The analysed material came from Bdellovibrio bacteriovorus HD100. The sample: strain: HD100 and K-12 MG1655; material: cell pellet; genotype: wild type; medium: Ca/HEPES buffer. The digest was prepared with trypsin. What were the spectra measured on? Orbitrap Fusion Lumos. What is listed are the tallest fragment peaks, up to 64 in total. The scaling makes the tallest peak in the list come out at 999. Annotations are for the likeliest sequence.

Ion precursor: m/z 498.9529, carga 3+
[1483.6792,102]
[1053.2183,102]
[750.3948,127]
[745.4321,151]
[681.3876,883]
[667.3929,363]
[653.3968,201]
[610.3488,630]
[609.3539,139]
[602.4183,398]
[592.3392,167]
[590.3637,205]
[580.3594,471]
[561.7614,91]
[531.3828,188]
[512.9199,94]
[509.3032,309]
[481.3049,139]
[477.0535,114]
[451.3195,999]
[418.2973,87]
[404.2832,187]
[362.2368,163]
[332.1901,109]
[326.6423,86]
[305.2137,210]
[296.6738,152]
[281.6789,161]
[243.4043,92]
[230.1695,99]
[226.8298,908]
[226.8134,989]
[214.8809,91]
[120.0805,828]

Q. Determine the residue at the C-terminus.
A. K (lysine).

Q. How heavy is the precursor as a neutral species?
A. Result 1493.837 Da; calc: (m/z − 1.00728) × 3.

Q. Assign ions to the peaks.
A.
y1: 451.32
y2: 580.36
y3: 667.39
b1: 362.24
b2: 509.30
b3: 610.35
b4: 681.39
y2-H2O 2+: 281.68
b3-H2O: 592.34
a2: 481.30
a4: 653.40
Imm-F: 120.08
tag ion: 305.21

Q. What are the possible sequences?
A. [TMTpro]-GFTAFSEK[TMTpro]
Est. probability: 99%

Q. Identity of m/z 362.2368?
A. The ion observed at m/z 362.2368 is b1. It represents the first residue (G), charge 1+.

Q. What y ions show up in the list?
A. y1, y2 and y3.